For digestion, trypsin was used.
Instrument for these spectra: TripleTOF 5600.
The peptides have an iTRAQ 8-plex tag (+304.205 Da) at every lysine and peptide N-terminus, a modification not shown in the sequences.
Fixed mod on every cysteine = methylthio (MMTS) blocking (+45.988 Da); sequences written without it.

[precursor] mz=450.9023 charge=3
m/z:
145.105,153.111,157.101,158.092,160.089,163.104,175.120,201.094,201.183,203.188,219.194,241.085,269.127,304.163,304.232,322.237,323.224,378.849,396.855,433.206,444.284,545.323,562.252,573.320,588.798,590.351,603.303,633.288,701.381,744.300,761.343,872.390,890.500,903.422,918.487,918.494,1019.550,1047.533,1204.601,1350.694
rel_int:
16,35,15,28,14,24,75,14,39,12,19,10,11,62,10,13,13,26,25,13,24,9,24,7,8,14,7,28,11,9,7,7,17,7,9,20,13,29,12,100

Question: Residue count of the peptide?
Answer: Residues: 8.

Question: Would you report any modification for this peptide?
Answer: No modification to report.

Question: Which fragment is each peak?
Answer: y_1 +R (175.120) | y_2 +E (304.163) | y_3 +E (433.206) | y_4 +E (562.252) | y_5 +A (633.288) | y_6 +Q (761.343) | b_2 +RE (590.351) | b_5 +QAE (918.494) | b_6 +E (1047.533) | b_7²⁺ +E (588.798) | y_1-NH3 (158.092) | y_7-H2O (872.390) | b_2-NH3 (573.320) | b_3-NH3 (701.381) | a_5 (890.500) | a_6 (1019.550) | parent (1350.694)

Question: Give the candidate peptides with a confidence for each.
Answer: REQAEEER
Estimated probability: 0.99

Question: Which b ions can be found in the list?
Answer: b2, b5, b6 and b7.

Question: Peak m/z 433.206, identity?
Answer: m/z 433.206, ion y_3, the last 3 residues (EER), charge 1+.